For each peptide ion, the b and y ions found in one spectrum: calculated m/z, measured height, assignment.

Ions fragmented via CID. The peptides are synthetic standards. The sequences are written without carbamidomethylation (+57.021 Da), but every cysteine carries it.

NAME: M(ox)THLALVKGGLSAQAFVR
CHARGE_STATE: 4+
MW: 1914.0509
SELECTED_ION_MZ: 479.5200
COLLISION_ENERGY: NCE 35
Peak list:
* 175.119 (5.4) = y1
* 193.578 (0.4) = b3++
* 211.132 (6.7) = y3++
* 246.650 (11.5) = y4++
* 249.090 (1.4) = b2
* 250.120 (0.6) = b4++
* 274.187 (16.0) = y2
* 285.639 (2.0) = b5++
* 304.177 (1.2) = b8+++
* 310.679 (29.5) = y5++
* 323.185 (0.6) = b9+++
* 342.181 (2.1) = b6++
* 342.192 (2.1) = b10+++
* 346.198 (7.6) = y6++
* 378.552 (2.3) = y11+++
* 391.715 (5.9) = b7++
* 408.897 (8.4) = b12+++
* 411.575 (3.6) = y12+++
* 421.256 (72.9) = y3
* 432.576 (43.4) = b13+++
* 446.256 (3.4) = y8++
* 449.270 (2.5) = y13+++
* 455.763 (5.4) = b8++
* 472.949 (12.3) = y14+++
* 474.767 (0.2) = y9++
* 484.273 (1.9) = b9++
* 492.293 (100.0) = y4
* 499.233 (87.5) = b4
* 503.277 (2.0) = y10++
* 512.784 (1.7) = b10++
* 547.964 (13.3) = b16+++
* 556.330 (7.1) = y16+++
* 567.325 (3.5) = y11++
* 569.326 (12.9) = b11++
* 570.270 (7.3) = b5
* 580.987 (5.1) = b17+++
* 590.012 (15.4) = y17+++
* 612.842 (35.0) = b12++
* 616.859 (4.3) = y12++
* 620.352 (24.1) = y5
* 648.361 (96.5) = b13++
* 673.401 (1.3) = y13++
* 683.354 (5.5) = b6
* 691.389 (2.1) = y6
* 712.390 (58.3) = b14++
* 747.909 (16.0) = b15++
* 765.462 (0.3) = y15++
* 778.421 (0.4) = y7
* 782.423 (12.4) = b7
* 821.443 (1.8) = b16++
* 910.518 (0.5) = b8
* 948.526 (0.2) = y9
* 967.539 (0.1) = b9
* 1005.548 (0.2) = y10
* 1024.561 (0.2) = b10
//

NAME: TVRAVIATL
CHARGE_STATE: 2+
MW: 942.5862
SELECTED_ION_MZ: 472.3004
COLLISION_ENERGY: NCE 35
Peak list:
* 201.123 (1.9) = b2
* 233.150 (28.2) = y2
* 304.187 (15.5) = y3
* 356.229 (2.2) = b7++
* 357.224 (4.2) = b3
* 372.242 (0.4) = y7++
* 406.753 (100.0) = b8++
* 417.271 (11.8) = y4
* 421.777 (0.7) = y8++
* 428.262 (2.2) = b4
* 516.339 (0.4) = y5
* 527.330 (18.2) = b5
* 587.376 (3.8) = y6
* 640.414 (35.6) = b6
* 711.451 (40.1) = b7
* 743.477 (5.7) = y7
* 812.499 (30.5) = b8
* 842.546 (0.1) = y8
//

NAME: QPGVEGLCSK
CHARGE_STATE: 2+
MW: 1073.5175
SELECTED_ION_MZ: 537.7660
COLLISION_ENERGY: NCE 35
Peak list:
* 226.119 (0.7) = b2
* 234.145 (7.2) = y2
* 283.140 (0.4) = b3
* 347.165 (0.9) = y6++
* 382.208 (0.6) = b4
* 394.175 (22.6) = y3
* 425.210 (10.6) = y8++
* 473.737 (7.2) = y9++
* 507.260 (5.7) = y4
* 511.251 (2.3) = b5
* 564.281 (100.0) = y5
* 568.273 (0.2) = b6
* 681.357 (1.6) = b7
* 693.324 (63.6) = y6
* 792.392 (0.6) = y7
* 841.387 (0.3) = b8
* 849.413 (4.2) = y8
* 928.419 (3.8) = b9
* 946.466 (1.3) = y9
//

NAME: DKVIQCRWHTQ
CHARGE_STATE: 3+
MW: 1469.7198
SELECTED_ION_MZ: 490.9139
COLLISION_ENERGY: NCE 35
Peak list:
* 147.076 (0.1) = y1
* 228.644 (1.1) = b4++
* 292.674 (0.4) = b5++
* 372.689 (0.4) = b6++
* 385.183 (2.9) = y3
* 450.740 (4.5) = b7++
* 456.282 (10.0) = b4
* 508.230 (6.7) = y7++
* 543.779 (1.7) = b8++
* 564.772 (54.6) = y8++
* 571.262 (2.0) = y4
* 584.340 (2.5) = b5
* 612.309 (23.6) = b9++
* 614.306 (100.0) = y9++
* 662.833 (26.4) = b10++
* 678.354 (1.3) = y10++
* 727.363 (1.0) = y5
* 744.371 (1.3) = b6
* 887.394 (2.3) = y6
* 900.472 (0.3) = b7
* 1015.453 (1.0) = y7
* 1086.551 (0.3) = b8
* 1128.537 (0.1) = y8
//

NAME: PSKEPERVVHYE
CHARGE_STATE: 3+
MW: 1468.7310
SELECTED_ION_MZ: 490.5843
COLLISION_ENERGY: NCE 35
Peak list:
* 148.060 (1.9) = y1
* 157.097 (1.9) = b3++
* 185.092 (2.9) = b2
* 274.129 (0.1) = y4++
* 311.124 (25.2) = y2
* 313.187 (2.5) = b3
* 401.714 (5.4) = y6++
* 412.717 (2.5) = b7++
* 442.230 (21.2) = b4
* 448.183 (44.9) = y3
* 462.251 (2.8) = b8++
* 466.235 (0.4) = y7++
* 511.785 (7.0) = b9++
* 514.762 (21.5) = y8++
* 539.282 (0.2) = b5
* 547.251 (1.7) = y4
* 579.283 (16.3) = y9++
* 580.315 (100.0) = b10++
* 643.330 (23.3) = y10++
* 646.320 (1.2) = y5
* 661.846 (9.9) = b11++
* 668.325 (1.8) = b6
* 686.846 (37.0) = y11++
* 802.421 (0.6) = y6
* 824.426 (0.3) = b7
* 923.495 (0.4) = b8
* 931.463 (0.2) = y7
* 1022.563 (1.3) = b9
* 1028.516 (4.7) = y8
* 1157.559 (0.9) = y9
* 1159.622 (0.2) = b10
//

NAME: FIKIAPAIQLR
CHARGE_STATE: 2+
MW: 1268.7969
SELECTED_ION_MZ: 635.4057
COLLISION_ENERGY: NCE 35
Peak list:
* 261.160 (5.4) = b2
* 287.192 (1.1) = b5++
* 288.203 (6.2) = y2
* 335.718 (0.7) = b6++
* 349.221 (0.9) = y6++
* 371.237 (2.4) = b7++
* 389.255 (17.1) = b3
* 416.262 (4.9) = y3
* 427.779 (0.9) = b8++
* 441.282 (1.5) = y8++
* 491.808 (3.1) = b9++
* 502.339 (47.8) = b4
* 505.329 (87.1) = y9++
* 529.346 (5.7) = y4
* 548.350 (5.2) = b10++
* 561.872 (8.0) = y10++
* 573.376 (43.0) = b5
* 600.383 (8.4) = y5
* 670.429 (1.2) = b6
* 697.436 (88.0) = y6
* 741.466 (1.4) = b7
* 768.473 (100.0) = y7
* 854.550 (3.0) = b8
* 881.557 (77.3) = y8
* 982.608 (5.7) = b9
* 1009.652 (15.0) = y9
* 1095.693 (3.2) = b10
* 1122.736 (2.2) = y10
//

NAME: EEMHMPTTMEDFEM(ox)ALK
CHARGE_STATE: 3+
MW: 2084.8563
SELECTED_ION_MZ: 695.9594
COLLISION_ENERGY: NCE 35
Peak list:
* 239.638 (2.6) = y4++
* 259.092 (2.7) = b2
* 260.197 (10.4) = y2
* 264.100 (0.2) = b4++
* 304.160 (1.4) = y5++
* 331.234 (7.0) = y3
* 377.694 (7.3) = y6++
* 378.146 (7.3) = b6++
* 390.133 (5.1) = b3
* 435.207 (4.2) = y7++
* 478.269 (17.4) = y4
* 479.194 (6.3) = b8++
* 499.729 (7.7) = y8++
* 527.192 (23.6) = b4
* 544.714 (15.1) = b9++
* 565.249 (33.5) = y9++
* 607.312 (36.9) = y5
* 609.235 (28.4) = b10++
* 615.773 (21.0) = y10++
* 658.232 (25.9) = b5
* 666.297 (10.4) = y11++
* 666.749 (17.1) = b11++
* 714.823 (4.5) = y12++
* 740.283 (13.5) = b12++
* 754.380 (32.8) = y6
* 755.285 (12.0) = b6
* 780.343 (4.5) = y13++
* 804.804 (13.1) = b13++
* 848.873 (16.6) = y14++
* 856.333 (24.5) = b7
* 869.407 (72.9) = y7
* 878.322 (9.3) = b14++
* 913.841 (77.7) = b15++
* 914.393 (35.1) = y15++
* 957.380 (18.7) = b8
* 970.383 (100.0) = b16++
* 978.914 (5.3) = y16++
* 998.450 (44.0) = y8
* 1088.421 (7.9) = b9
* 1129.490 (11.5) = y9
* 1217.464 (3.6) = b10
* 1230.538 (2.6) = y10
* 1331.586 (0.6) = y11
* 1332.490 (1.4) = b11
* 1479.559 (0.6) = b12
* 1827.778 (0.4) = y15
//

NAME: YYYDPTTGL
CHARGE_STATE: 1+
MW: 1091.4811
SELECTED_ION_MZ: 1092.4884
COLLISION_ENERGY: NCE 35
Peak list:
* 327.134 (1.3) = b2
* 391.219 (1.2) = y4
* 488.271 (86.5) = y5
* 490.197 (1.5) = b3
* 603.298 (25.4) = y6
* 605.224 (11.2) = b4
* 702.277 (3.6) = b5
* 766.362 (18.3) = y7
* 803.325 (21.7) = b6
* 904.372 (100.0) = b7
* 929.425 (2.5) = y8
* 961.394 (62.5) = b8
//

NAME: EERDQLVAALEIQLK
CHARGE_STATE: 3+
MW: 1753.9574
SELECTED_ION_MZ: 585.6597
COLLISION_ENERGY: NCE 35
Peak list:
* 251.173 (0.4) = y4++
* 259.092 (2.3) = b2
* 260.197 (11.7) = y2
* 265.614 (0.4) = b4++
* 315.695 (2.1) = y5++
* 329.643 (1.0) = b5++
* 372.237 (16.6) = y6++
* 386.185 (3.0) = b6++
* 388.255 (23.7) = y3
* 407.755 (12.0) = y7++
* 415.194 (2.1) = b3
* 435.719 (38.2) = b7++
* 443.274 (29.5) = y8++
* 471.238 (38.8) = b8++
* 492.808 (26.7) = y9++
* 501.340 (57.1) = y4
* 506.757 (95.3) = b9++
* 530.221 (3.1) = b4
* 549.350 (15.2) = y10++
* 563.299 (96.5) = b10++
* 627.820 (66.6) = b11++
* 630.382 (100.0) = y5
* 658.279 (3.2) = b5
* 670.893 (4.9) = y12++
* 684.362 (38.6) = b12++
* 743.466 (61.6) = y6
* 748.391 (36.9) = b13++
* 771.363 (23.8) = b6
* 804.933 (64.6) = b14++
* 813.465 (3.7) = y14++
* 814.503 (46.8) = y7
* 870.432 (18.8) = b7
* 885.540 (59.2) = y8
* 941.469 (8.4) = b8
* 984.609 (5.7) = y9
* 1012.506 (10.7) = b9
* 1125.590 (1.2) = b10
//

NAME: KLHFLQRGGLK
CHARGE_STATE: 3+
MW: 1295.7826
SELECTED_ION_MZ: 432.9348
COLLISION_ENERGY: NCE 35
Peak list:
* 147.113 (3.2) = y1
* 159.113 (0.1) = y3++
* 190.126 (0.1) = b3++
* 242.186 (3.4) = b2
* 260.197 (0.2) = y2
* 263.660 (0.5) = b4++
* 265.674 (0.5) = y5++
* 317.218 (0.6) = y3
* 320.202 (1.6) = b5++
* 329.703 (1.0) = y6++
* 374.240 (1.1) = y4
* 379.245 (2.2) = b3
* 384.232 (1.1) = b6++
* 386.245 (2.7) = y7++
* 459.780 (18.7) = y8++
* 462.282 (1.0) = b7++
* 490.793 (0.2) = b8++
* 519.304 (7.0) = b9++
* 526.314 (1.4) = b4
* 528.309 (53.9) = y9++
* 530.341 (1.2) = y5
* 575.846 (47.8) = b10++
* 584.851 (100.0) = y10++
* 639.398 (0.5) = b5
* 658.399 (1.5) = y6
* 771.484 (2.2) = y7
* 918.552 (2.4) = y8
* 1037.600 (0.1) = b9
* 1055.611 (0.1) = y9
//

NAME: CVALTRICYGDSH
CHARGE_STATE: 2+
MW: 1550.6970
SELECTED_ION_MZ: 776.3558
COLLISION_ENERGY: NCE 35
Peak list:
* 243.109 (19.2) = y2
* 260.106 (7.2) = b2
* 331.143 (18.2) = b3
* 351.192 (1.0) = b6++
* 358.136 (5.6) = y3
* 415.157 (12.2) = y4
* 426.171 (0.6) = y7++
* 444.228 (4.0) = b4
* 504.222 (1.6) = y8++
* 545.275 (3.6) = b5
* 569.281 (2.8) = b9++
* 578.221 (26.9) = y5
* 611.288 (13.8) = y10++
* 646.806 (34.1) = y11++
* 655.305 (5.4) = b11++
* 696.340 (5.6) = y12++
* 698.821 (6.0) = b12++
* 701.376 (33.1) = b6
* 738.251 (31.0) = y6
* 814.460 (31.7) = b7
* 851.335 (17.6) = y7
* 974.491 (36.2) = b8
* 1007.436 (14.8) = y8
* 1108.484 (26.8) = y9
* 1137.554 (35.8) = b9
* 1194.576 (12.2) = b10
* 1221.568 (12.6) = y10
* 1292.605 (25.9) = y11
* 1309.603 (100.0) = b11
* 1391.674 (0.2) = y12
* 1396.635 (62.6) = b12
//

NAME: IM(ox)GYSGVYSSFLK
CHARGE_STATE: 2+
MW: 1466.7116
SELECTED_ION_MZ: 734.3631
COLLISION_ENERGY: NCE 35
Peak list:
* 260.197 (1.6) = y2
* 261.127 (8.1) = b2
* 318.148 (5.9) = b3
* 407.265 (3.0) = y3
* 422.234 (0.2) = y7++
* 481.212 (9.0) = b4
* 494.261 (6.7) = y9++
* 494.297 (6.7) = y4
* 568.244 (2.9) = b5
* 581.329 (14.0) = y5
* 604.303 (1.9) = y11++
* 625.265 (3.6) = b6
* 677.821 (36.3) = y12++
* 724.333 (4.0) = b7
* 744.393 (29.6) = y6
* 843.461 (6.1) = y7
* 887.397 (4.5) = b8
* 900.483 (30.7) = y8
* 974.429 (2.0) = b9
* 987.515 (61.0) = y9
* 1061.461 (1.5) = b10
* 1150.578 (8.7) = y10
* 1207.599 (100.0) = y11
* 1208.529 (52.5) = b11
* 1321.613 (3.5) = b12
* 1354.635 (2.5) = y12
//

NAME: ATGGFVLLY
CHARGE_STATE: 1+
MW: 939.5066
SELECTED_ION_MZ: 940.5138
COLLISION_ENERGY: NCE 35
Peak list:
* 287.135 (0.5) = b4
* 295.165 (0.6) = y2
* 408.249 (0.4) = y3
* 434.203 (2.5) = b5
* 507.318 (2.3) = y4
* 533.272 (11.7) = b6
* 646.356 (34.8) = b7
* 654.386 (0.5) = y5
* 711.408 (0.3) = y6
* 759.440 (100.0) = b8
* 768.429 (2.2) = y7
* 869.477 (0.2) = y8
//

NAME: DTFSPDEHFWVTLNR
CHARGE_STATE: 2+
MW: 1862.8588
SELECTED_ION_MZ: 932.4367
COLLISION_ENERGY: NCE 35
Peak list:
* 289.162 (3.6) = y2
* 364.150 (1.8) = b3
* 402.246 (6.9) = y3
* 451.182 (7.6) = b4
* 465.185 (0.1) = b8++
* 468.259 (0.7) = y7++
* 503.294 (41.8) = y4
* 536.788 (3.5) = y8++
* 548.235 (1.8) = b5
* 601.309 (9.2) = y9++
* 602.362 (28.2) = y5
* 658.823 (5.4) = y10++
* 663.262 (2.5) = b6
* 681.293 (1.0) = b11++
* 707.349 (100.0) = y11++
* 731.817 (0.4) = b12++
* 750.865 (67.7) = y12++
* 788.359 (65.2) = b13++
* 788.441 (65.2) = y6
* 792.305 (4.1) = b7
* 824.399 (33.0) = y13++
* 845.381 (0.6) = b14++
* 874.923 (84.1) = y14++
* 929.364 (0.1) = b8
* 935.510 (30.0) = y7
* 1072.569 (45.4) = y8
* 1076.432 (26.7) = b9
* 1201.611 (32.2) = y9
* 1262.511 (18.4) = b10
* 1316.638 (8.2) = y10
* 1361.580 (34.0) = b11
* 1413.691 (65.2) = y11
* 1462.627 (5.1) = b12
* 1500.723 (12.3) = y12
* 1575.711 (4.5) = b13
* 1647.791 (0.9) = y13
* 1689.754 (3.8) = b14
* 1748.839 (0.1) = y14
//